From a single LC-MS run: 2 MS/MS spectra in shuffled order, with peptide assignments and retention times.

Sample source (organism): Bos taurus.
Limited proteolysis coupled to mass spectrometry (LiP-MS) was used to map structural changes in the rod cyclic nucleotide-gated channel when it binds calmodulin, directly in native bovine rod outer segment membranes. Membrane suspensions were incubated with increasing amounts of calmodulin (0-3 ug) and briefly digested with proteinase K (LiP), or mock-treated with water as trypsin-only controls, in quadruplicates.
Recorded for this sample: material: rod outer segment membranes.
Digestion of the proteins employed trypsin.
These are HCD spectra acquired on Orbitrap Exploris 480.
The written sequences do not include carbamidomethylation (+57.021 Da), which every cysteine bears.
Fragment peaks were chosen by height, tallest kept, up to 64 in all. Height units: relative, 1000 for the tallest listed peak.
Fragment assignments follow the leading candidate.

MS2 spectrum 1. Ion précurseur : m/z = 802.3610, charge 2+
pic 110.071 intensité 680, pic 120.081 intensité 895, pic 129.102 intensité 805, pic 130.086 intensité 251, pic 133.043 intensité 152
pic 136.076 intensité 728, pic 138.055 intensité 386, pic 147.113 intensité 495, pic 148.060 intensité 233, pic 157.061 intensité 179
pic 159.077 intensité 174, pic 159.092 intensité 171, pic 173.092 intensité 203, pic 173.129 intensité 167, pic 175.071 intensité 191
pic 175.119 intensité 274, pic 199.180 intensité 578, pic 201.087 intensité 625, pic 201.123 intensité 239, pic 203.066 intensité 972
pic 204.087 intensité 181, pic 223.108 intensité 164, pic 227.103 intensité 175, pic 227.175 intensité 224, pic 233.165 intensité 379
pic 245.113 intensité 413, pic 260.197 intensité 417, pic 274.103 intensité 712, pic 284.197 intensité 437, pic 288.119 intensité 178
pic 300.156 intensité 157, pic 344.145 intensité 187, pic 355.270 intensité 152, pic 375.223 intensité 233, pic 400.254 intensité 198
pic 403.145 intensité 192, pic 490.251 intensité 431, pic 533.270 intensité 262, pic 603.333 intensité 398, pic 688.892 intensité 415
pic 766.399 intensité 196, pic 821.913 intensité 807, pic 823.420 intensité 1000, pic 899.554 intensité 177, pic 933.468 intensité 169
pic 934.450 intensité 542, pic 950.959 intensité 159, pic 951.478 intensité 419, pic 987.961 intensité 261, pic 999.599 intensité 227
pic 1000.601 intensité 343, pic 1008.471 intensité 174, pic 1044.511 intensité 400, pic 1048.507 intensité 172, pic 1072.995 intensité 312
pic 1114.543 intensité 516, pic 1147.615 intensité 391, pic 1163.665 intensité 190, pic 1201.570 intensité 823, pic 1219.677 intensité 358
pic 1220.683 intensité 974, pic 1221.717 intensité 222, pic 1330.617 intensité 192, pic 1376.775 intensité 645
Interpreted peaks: [(129.102, "y1-H2O"), (130.086, "y1-NH3"), (136.076, "imm. Y"), (147.113, "y1"), (175.071, "a2"), (203.066, "b2"), (260.197, "y2"), (274.103, "b3"), (288.119, "internal AES"), (344.145, "internal IDD"), (375.223, "y3"), (403.145, "b4"), (490.251, "y4"), (603.333, "y5"), (766.399, "y6"), (823.420, "y7"), (933.468, "y8-H2O"), (934.450, "y8-NH3"), (951.478, "y8"), (1114.543, "y9"), (1201.570, "y10"), (1330.617, "y11")]
Shortlist:
* SDAESYQGYIDDLK (prob. 0.99)
tR = 81.3 min

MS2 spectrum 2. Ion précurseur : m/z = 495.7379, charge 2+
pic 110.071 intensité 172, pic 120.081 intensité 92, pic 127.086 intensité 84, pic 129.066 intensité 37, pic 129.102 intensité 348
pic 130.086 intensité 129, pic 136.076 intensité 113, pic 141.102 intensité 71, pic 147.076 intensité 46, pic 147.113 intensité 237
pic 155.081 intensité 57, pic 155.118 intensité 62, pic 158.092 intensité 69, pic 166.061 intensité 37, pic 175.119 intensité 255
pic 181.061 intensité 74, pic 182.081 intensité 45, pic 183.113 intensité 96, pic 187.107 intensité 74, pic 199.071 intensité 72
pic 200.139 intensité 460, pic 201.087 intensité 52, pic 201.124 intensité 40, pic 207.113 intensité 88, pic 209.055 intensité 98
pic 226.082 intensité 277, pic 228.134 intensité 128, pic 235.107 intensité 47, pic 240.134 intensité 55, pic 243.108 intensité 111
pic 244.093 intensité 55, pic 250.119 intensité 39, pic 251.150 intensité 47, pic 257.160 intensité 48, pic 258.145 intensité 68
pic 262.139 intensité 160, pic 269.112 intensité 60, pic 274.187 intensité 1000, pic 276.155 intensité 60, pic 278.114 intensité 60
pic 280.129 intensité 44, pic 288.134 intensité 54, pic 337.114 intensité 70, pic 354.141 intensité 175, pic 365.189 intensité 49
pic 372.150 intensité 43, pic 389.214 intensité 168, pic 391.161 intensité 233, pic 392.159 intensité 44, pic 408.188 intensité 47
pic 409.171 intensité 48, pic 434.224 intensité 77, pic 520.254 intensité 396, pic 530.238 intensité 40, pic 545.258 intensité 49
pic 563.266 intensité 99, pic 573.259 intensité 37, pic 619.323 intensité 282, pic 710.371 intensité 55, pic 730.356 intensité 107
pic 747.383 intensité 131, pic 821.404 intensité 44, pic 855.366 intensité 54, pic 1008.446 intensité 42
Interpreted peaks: [(158.092, "y1-NH3"), (175.119, "y1"), (200.139, "internal QV-CO"), (226.082, "b2-H2O"), (228.134, "internal QV"), (243.108, "internal NQ"), (244.093, "b2"), (257.160, "y2-NH3"), (274.187, "y2"), (354.141, "b3-H2O"), (365.189, "y6-H2O^2"), (372.150, "b3"), (389.214, "y3"), (520.254, "y4"), (619.323, "y5"), (730.356, "y6-NH3"), (747.383, "y6")]
Shortlist:
* ENQVMDVR (prob. 0.99)
tR = 34.3 min